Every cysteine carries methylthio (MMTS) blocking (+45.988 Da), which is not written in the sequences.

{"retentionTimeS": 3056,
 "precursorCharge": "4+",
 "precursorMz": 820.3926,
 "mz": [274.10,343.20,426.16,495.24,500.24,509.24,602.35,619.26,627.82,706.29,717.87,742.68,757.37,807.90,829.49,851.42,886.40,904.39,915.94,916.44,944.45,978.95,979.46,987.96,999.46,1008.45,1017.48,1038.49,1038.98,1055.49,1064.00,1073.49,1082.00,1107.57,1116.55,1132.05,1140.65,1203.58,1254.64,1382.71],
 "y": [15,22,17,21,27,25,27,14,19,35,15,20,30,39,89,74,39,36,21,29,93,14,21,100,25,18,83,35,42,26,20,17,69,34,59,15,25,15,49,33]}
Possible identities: {"GFGYGHSPTLVSTSGESTMQFYDARPTSGLK": "99%"}
PTMs: none
Calculated mass: 3277.5350 Da
Mass error: +1.9 ppm
Matched intensity: 80%
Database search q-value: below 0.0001
Protein match: Muscle LIM protein Mlp84B-like (LOC103523001, A0A3Q0JJV1)
Organism: Diaphorina citri
Observed mass: 3277.541 Da
Marked peaks: y18^2+ = 987.96; y17^2+ = 944.45; y8 = 829.49; b10 = 1017.48; y15^2+ = 851.42; y20^2+ = 1082.00; b11 = 1116.55; y11 = 1254.64; y14^2+ = 807.90; b9 = 904.39; b7 = 706.29; y19^2+ = 1038.49; y10 = 1107.57; y12 = 1382.71; y13^2+ = 757.37; y16^2+ iso1 = 916.44; y6 = 602.35; b10-H2O^2+ = 500.24; b10-H2O = 999.46; b10^2+ = 509.24; y18-NH3^2+ = 979.46; y16^2+ = 915.94; y11^2+ = 627.82; y20-NH3^2+ = 1073.49; b12 = 1203.58; internal-SGE = 274.10; y18-H2O^2+ = 978.95; b6 = 619.26

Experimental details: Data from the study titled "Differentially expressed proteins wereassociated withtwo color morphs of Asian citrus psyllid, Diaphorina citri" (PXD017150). The origin of the sample is Diaphorina citri. Cleavage enzyme: trypsin. Instrument for these spectra: Q Exactive.